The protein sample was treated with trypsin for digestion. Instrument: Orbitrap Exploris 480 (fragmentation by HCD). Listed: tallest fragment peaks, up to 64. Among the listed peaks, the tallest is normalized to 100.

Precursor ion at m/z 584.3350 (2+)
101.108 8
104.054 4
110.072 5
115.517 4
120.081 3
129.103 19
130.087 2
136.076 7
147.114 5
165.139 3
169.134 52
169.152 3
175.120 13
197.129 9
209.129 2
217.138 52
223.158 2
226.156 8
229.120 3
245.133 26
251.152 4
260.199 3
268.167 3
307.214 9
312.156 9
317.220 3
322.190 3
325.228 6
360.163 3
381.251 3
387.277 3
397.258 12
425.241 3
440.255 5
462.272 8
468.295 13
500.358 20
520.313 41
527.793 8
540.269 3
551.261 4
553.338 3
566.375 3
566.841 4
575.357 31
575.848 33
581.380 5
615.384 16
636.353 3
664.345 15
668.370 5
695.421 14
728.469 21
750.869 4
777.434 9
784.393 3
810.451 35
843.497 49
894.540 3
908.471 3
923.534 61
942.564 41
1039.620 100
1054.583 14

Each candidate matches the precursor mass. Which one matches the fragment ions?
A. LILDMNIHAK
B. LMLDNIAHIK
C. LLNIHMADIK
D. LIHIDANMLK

Which one? B, LMLDNIAHIK.

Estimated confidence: 0.99
Interpreted peaks:
101.108,imm K
104.054,imm M
110.072,imm H
129.103,y1-H2O
130.087,y1-NH3
147.114,y1
217.138,a2
245.133,b2
260.199,y2
322.190,int(IAH)
360.163,int(MLD)
397.258,y3
462.272,y8++
468.295,y4
527.793,y9++
581.380,y5
695.421,y6
810.451,y7
908.471,b8
923.534,y8
1054.583,y9
Likely also present: KPVDIDILVR (2+, m/z 584.36): y1 175.120, b2 226.156, b3 325.228, b4 440.255, y4 500.358, b5 553.338, y5 615.384, b6 668.370, y6 728.469, y7 843.497, b8 894.540, y8 942.564, y9 1039.620